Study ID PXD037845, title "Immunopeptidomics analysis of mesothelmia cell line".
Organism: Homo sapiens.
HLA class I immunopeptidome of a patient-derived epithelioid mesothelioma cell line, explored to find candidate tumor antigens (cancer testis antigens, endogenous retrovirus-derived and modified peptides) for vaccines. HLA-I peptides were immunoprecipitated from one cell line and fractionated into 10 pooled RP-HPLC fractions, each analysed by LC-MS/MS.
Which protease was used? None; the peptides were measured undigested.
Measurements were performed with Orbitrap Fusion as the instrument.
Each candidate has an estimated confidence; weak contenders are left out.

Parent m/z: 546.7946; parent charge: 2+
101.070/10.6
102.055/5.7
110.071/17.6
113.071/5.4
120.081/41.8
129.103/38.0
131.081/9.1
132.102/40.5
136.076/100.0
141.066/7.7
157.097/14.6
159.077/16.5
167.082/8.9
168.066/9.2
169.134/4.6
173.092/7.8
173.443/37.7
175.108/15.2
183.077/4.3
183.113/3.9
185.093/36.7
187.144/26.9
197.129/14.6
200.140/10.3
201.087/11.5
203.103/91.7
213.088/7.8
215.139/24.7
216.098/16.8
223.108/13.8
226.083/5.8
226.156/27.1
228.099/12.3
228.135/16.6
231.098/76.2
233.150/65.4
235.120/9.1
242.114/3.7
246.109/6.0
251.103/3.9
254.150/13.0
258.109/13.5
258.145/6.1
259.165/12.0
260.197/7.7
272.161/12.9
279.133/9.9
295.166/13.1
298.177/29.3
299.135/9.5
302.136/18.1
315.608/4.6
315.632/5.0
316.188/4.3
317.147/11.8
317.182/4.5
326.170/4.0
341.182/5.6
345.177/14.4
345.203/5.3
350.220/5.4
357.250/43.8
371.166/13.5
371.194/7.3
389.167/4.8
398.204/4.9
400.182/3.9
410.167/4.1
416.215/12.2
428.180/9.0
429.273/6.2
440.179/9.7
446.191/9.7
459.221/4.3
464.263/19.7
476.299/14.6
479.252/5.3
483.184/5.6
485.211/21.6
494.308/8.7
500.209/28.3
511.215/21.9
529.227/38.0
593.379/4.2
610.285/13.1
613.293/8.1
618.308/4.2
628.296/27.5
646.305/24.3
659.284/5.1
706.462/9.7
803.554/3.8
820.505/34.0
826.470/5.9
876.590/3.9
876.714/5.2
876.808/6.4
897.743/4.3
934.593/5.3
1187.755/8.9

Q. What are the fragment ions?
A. imm(E) at 102.055; y1 at 132.102; a2 at 203.103; b2-H2O at 213.088; y2-H2O at 215.139; internal ASS-H2O at 228.099; b2 at 231.098; y2 at 233.150; internal ASS at 246.109; internal SAV at 258.145; b3 at 302.136; y3-H2O at 316.188; internal ASSA at 317.147; internal SSAV at 345.177; b4 at 389.167; y4-H2O at 429.273; b6-H2O at 529.227; a7 at 618.308; b7-H2O at 628.296; b7 at 646.305

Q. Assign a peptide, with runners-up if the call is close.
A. TEASSAVLTTI
ID confidence: high, 99%
Looks chimeric with: GTINIVHPKL/2 at m/z 546.33, with b2 at 159.077; y2 at 260.197; b3 at 272.161; y3 at 357.250; y4 at 494.308; y5 at 593.379; y6 at 706.462; y7 at 820.505